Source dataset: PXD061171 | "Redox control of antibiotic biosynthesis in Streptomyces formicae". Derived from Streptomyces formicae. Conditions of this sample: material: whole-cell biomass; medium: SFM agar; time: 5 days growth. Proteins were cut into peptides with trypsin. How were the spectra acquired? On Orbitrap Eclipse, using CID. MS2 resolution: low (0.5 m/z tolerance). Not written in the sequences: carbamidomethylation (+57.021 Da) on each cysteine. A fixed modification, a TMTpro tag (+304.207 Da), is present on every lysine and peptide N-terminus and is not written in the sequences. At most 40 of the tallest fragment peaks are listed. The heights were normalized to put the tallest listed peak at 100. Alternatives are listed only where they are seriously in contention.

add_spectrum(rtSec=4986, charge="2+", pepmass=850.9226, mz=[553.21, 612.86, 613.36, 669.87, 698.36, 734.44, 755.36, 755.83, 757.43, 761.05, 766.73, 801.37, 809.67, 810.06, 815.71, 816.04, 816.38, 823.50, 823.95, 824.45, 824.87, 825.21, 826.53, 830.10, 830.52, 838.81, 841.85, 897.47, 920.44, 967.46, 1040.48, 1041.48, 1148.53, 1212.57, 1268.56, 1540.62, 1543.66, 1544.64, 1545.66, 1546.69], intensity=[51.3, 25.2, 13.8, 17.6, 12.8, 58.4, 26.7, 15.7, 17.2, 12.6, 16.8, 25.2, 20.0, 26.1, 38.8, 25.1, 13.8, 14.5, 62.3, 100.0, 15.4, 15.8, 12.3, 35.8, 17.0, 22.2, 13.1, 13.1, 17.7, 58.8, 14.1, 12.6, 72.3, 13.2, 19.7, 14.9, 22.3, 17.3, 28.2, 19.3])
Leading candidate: QWDWLDQSYR
ID confidence: 90%
Close rivals: none found
Modified residues: only the fixed ones | Molecular formula: C72[13C]7H110N18[15N]2O22 | Calculated monoisotopic mass: 1699.8279 Da | Matched intensity: 28% | Bonds covered: 4 of 9 | From protein: WW domain-containing protein (KY5_1983c, A0A291Q5I4) | Location: 420-429 | Organism: Streptomyces formicae | Observed mass: 1699.831 Da | Residues whose order the peaks leave open: W2-D3, L5-D6, Q7-R10
Peak identities: 553.21 = y4, 967.46 = y7 +WLD, 1268.56 = y9 +WD, 734.44 = b3 +QWD, 920.44 = b4 +W, 1148.53 = b6 +LD, 841.85 = parent-H2O(2+)